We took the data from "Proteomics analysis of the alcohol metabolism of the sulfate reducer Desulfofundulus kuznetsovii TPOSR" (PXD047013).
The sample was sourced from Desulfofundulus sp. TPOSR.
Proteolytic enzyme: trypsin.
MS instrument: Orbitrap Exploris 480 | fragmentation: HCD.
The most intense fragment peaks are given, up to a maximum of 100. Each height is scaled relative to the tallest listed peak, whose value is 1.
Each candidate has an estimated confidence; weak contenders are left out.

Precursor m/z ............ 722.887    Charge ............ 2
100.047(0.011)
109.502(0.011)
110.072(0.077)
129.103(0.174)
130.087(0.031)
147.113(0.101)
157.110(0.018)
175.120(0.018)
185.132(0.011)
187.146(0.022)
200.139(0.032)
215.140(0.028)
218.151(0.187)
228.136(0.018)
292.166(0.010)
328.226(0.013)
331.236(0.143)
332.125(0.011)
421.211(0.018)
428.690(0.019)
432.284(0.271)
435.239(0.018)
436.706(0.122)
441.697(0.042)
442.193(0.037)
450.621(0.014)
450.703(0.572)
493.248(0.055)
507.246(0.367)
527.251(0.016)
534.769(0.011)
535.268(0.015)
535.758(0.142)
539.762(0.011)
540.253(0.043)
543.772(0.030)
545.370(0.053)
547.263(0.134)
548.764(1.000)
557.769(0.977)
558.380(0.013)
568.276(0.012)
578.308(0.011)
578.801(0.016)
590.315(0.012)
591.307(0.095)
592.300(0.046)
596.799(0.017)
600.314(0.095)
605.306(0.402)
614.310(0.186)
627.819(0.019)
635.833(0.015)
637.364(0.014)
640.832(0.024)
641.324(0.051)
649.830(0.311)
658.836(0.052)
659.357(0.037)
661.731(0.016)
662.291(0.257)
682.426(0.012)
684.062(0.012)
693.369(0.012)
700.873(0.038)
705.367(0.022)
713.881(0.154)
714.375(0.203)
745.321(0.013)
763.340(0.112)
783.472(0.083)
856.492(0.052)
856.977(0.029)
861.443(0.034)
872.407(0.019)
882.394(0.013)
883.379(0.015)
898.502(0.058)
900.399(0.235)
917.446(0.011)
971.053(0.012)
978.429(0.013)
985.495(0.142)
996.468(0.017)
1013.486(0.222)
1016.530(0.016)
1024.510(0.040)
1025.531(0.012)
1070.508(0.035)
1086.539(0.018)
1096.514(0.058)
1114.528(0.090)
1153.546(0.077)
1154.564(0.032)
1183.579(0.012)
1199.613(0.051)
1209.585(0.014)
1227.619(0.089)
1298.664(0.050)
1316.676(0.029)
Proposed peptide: RFQDDTHITIAK (high, 99%)
Modified residues: none; Formula: C63H101N19O20; Calculated monoisotopic mass: 1443.7470 Da; Share of listed intensity explained: 81%; Backbone bonds with an ion: 8 of 11; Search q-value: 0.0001; Protein match: Carbon monoxide dehydrogenase (SAMN02745219_00985, A0A1M6DNM0); Precursor neutral mass: 1443.759 Da
Ion assignments: y1 (147.113) | y2 (218.151) | y3 (331.236) | y4 (432.284) | y5 (545.370) | y6 (682.426) | y7 (783.472) | y8 (898.502) | b4 (547.263) | b5 (662.291) | b6 (763.340) | b7 (900.399) | b7 2+ (450.703) | b8 (1013.486) | b8 2+ (507.246) | b9 (1114.528) | b9 2+ (557.769) | b10 (1227.619) | b10 2+ (614.310) | b11 (1298.664) | b11 2+ (649.830) | y1-H2O (129.103) | y1-NH3 (130.087) | y2-H2O (200.139) | y11-H2O 2+ (635.833) | b6-H2O (745.321) | b7-H2O (882.394) | b7-NH3 (883.379) | b7-H2O 2+ (441.697) | b7-NH3 2+ (442.193) | b9-H2O (1096.514) | b9-H2O 2+ (548.764) | b10-H2O 2+ (605.306) | b11-H2O 2+ (640.832) | b11-NH3 2+ (641.324) | a7 (872.407) | a8 (985.495) | a9 (1086.539) | precursor-H2O 2+ (713.881) | precursor-NH3 2+ (714.375) | int. IT-CO (187.146) | int. IT (215.140) | int. ITI (328.226) | immonium H (110.072)